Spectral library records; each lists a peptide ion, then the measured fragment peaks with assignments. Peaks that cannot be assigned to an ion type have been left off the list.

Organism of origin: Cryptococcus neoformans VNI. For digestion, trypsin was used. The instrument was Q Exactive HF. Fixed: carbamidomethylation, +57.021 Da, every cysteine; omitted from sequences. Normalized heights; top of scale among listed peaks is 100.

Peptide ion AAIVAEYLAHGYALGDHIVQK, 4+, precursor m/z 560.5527
72.081	29	imm. V
84.045	2	imm. E-H2O
84.081	2	imm. K-NH3
86.097	100	imm. L/I
101.071	2	imm. Q
102.055	3	imm. E
110.072	2	imm. H
115.087	13	a2
129.102	17	y1-H2O
130.086	2	y1-NH3
136.076	6	imm. Y
143.082	12	b2
143.118	22	int. VA-CO
147.113	8	y1
157.133	4	int. AI-CO
171.113	9	int. VA
173.092	3	int. AE-CO
185.129	3	int. AI
185.165	28	int. IV-CO
201.087	4	int. AE
213.160	14	int. IV
256.165	12	b3
258.145	2	y2-NH3
284.196	6	int. AIV
286.139	2	int. LGD
300.155	2	int. VAE
327.240	2	a4
355.233	2	b4
364.149	3	int. AEY
374.240	2	y3
487.326	1	y4
600.823	1	y11^2+
628.991	3	y17^3+
662.015	2	y18^3+
669.351	2	y12^2+
704.872	1	y13^2+
705.372	2	y13^2+ iso1
796.431	2	y7
P(correct): 0.99

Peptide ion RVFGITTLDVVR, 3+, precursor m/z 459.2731
72.081	20	imm. V
74.061	38	imm. T
86.097	100	imm. L/I
120.081	13	b2-NH3^2+
175.119	6	y1
274.187	5	y2
373.255	14	y3
379.221	3	b7-H2O^2+
488.282	43	y4
545.355	6	a5
573.350	22	b5
601.366	21	y5
656.386	5	b6-H2O
674.395	4	b6
702.414	10	y6
757.429	3	b7-H2O
775.440	5	b7
P(correct): 0.99

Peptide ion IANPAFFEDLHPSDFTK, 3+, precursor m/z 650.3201
70.066	8	imm. P
84.081	1	imm. K-NH3
86.097	100	imm. L/I
87.056	19	imm. N
110.072	4	imm. H
120.081	4	imm. F
129.102	3	y1-H2O
130.086	2	y1-NH3
141.102	3	int. PA-CO
147.113	6	y1
157.134	26	a2
169.097	7	int. PA
184.108	2	int. NP-CO
185.128	42	b2
186.087	5	int. AN
212.103	7	int. NP
248.160	2	y2
251.151	2	int. LH
283.141	5	int. ANP
299.171	18	b3
316.166	5	int. PAF
354.177	1	int. ANPA
395.228	5	y3
430.208	2	int. NPAF
450.235	2	b5-NH3
463.234	2	int. PAFF
472.746	2	y8^2+
550.930	2	y14^3+
588.942	1	y15^3+
594.778	2	y10^2+
668.315	3	y11^2+
694.340	13	y6
707.303	3	int. PAFFED
741.846	2	y12^2+
742.349	4	y12^2+ iso1
777.868	2	b14^2+
825.890	4	y14^2+
P(correct): 0.99

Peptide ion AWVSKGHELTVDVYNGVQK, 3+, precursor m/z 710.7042
72.081	16	imm. V
84.081	3	imm. K-NH3
86.097	6	imm. L/I
101.071	2	imm. Q
102.055	2	imm. E
129.102	10	y1-H2O
130.086	3	y1-NH3
136.076	2	imm. Y
147.113	12	y1
159.092	2	imm. W
173.128	4	int. TV-CO
187.107	4	int. VS
201.123	4	int. TV
215.102	3	int. VD
215.139	2	int. LT
216.134	2	y4^2+
230.129	36	a2
257.160	3	y2-H2O
258.123	100	b2
258.145	5	y2-NH3
258.160	2	int. WV-CO
275.171	9	y2
286.155	1	int. WV
316.149	2	int. TVD
357.191	15	b3
383.702	2	b7^2+
431.261	7	y4
444.224	3	b4
448.224	14	b8^2+
504.766	11	b9^2+
545.304	8	y5
546.283	12	b10-H2O^2+
555.289	14	b10^2+
595.819	7	b11-H2O^2+
604.824	6	b11^2+
662.337	15	b12^2+
704.701	2	parent-H2O^3+
708.366	17	y6
766.398	1	b7
807.436	6	y7
922.464	5	y8
P(correct): 0.99